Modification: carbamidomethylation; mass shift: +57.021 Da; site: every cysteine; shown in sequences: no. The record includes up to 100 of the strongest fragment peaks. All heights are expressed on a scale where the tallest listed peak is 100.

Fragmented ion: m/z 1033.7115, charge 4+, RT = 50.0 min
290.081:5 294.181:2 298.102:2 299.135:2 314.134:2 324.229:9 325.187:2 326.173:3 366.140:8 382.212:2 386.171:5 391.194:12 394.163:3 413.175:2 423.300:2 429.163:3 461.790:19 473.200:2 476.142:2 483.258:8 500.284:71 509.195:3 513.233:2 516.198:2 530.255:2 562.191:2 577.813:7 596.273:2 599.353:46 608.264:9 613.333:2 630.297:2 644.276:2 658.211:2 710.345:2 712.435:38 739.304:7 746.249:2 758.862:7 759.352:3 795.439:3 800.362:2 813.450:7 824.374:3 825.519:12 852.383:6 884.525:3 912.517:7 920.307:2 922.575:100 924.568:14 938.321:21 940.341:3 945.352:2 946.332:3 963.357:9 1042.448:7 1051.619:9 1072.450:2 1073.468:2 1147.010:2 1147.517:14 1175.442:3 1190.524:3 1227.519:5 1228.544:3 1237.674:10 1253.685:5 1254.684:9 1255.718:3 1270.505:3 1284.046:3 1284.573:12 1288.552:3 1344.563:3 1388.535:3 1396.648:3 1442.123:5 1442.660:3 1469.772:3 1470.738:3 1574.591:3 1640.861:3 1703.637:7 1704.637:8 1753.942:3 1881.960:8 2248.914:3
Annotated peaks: y_4 (500.284), y_5 (599.353), y_6 (712.435), y_7 (825.519), y_8 (922.575), y_8++ (461.790), y_9 (1051.619), y_11 (1237.674), b_4 (386.171), b_5 (473.200), b_9 (963.357), b_13 (1344.563), y_4-NH3 (483.258), b_9-H2O (945.352), b_9-NH3 (946.332), b_12-NH3 (1270.505), int. CE (290.081), int. SNP (299.135), int. PLI (324.229), int. PNL (325.187), int. VPE (326.173), int. PNLG (382.212), int. PLIV (423.300), int. PCNH (509.195), int. PCNHV (608.264), int. PCNHVM (739.304)
Candidate peptides:
#1 AEGQSCESNPNLGYPCNHVMLSCCEGEEPLIVPEVR (probable, 90%)
Chemical formula: C170H267N49O61S5; Theoretical neutral mass: 4130.7901 Da; Precursor error: +6.5 ppm; Matched intensity: 58%; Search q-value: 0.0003; Protein: Fibulin-2 (Fbln2, P37889); Position in protein: 520-555; Order taken from the database: A1-Q4, C6-N9, P10-G13, Y14-E25, G26-E27, P33-R36

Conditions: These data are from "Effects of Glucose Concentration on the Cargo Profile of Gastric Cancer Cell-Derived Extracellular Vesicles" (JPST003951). This one is from Mus musculus. Conditions of this sample: strain: GAN-KP gastric cancer cells; material: extracellular vesicles from conditioned medium. Protein cleavage by trypsin. Acquired on Q Exactive.